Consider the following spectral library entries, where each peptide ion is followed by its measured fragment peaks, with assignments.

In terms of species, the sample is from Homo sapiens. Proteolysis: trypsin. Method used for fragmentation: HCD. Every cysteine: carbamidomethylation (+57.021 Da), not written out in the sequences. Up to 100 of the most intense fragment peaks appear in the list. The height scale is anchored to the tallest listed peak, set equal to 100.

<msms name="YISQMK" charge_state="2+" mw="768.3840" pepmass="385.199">
<mz_values>119.049 129.102 130.086 136.076 147.044 147.113 181.060 199.071 209.092 216.098 226.118 244.129 249.160 260.143 261.154 277.154 278.153 311.171 317.143 329.182 347.137 374.239 388.201 389.184 406.211 475.227 476.219 493.244 588.316 606.328</mz_values>
<intensity_values>7 11 4 100 2 8 2 2 2 28 2 2 61 3 5 4 30 3 1 4 5 3 3 5 3 1 2 82 2 25</intensity_values>
<assignment>"" "y1-H2O" "y1-NH3" "imm(Y)" "" "y1" "" "" "" "int(SQ)" "" "" "a2" "y2-H2O" "" "b2" "y2" "int(ISQ-H2O)" "" "int(ISQ)" "int(SQM)" "" "y3-H2O" "y3-NH3" "y3" "" "y4-NH3" "y4" "y5-H2O" "y5"</assignment>
</msms>
Posterior probability: 95%